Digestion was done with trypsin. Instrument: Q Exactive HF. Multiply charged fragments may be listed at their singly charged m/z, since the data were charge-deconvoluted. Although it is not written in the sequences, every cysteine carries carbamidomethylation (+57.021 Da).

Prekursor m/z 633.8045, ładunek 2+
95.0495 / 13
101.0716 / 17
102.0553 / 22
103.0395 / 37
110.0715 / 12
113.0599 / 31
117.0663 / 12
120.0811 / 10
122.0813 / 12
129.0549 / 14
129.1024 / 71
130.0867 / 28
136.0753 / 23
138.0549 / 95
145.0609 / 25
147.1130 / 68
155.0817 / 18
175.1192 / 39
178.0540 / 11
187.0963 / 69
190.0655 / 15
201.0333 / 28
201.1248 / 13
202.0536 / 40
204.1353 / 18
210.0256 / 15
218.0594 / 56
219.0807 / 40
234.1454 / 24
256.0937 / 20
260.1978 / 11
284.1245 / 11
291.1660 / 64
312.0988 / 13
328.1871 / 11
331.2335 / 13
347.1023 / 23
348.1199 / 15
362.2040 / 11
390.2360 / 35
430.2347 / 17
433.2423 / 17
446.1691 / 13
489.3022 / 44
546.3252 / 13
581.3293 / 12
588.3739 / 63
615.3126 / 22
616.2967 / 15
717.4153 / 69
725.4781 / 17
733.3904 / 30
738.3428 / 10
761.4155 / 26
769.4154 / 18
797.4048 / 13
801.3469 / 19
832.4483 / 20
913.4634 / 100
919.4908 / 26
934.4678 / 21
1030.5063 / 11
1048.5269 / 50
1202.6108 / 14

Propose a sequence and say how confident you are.
AM[Oxidation]ESASQLAQSK
Chance of being right: 99%

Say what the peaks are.
129.10  y1-H2O
147.11  y1
1048.53  y10
219.08  b2
130.09  y1-NH3
919.49  y9
761.42  y7
234.15  y2
102.06  immonium E
832.45  y8
155.08  b2-CH4SO
101.07  immonium Q
433.24  y4
348.12  b3
546.33  y5
362.20  y3
284.12  b3-CH4SO

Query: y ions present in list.
y1, y2, y3, y4, y5, y7, y8, y9 and y10.

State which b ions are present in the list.
b2 and b3.

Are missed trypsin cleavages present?
No site was missed.

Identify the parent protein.
Sorting assembly machinery 37 kDa subunit (SAM37, P50110, Saccharomyces cerevisiae), residues 189 to 200.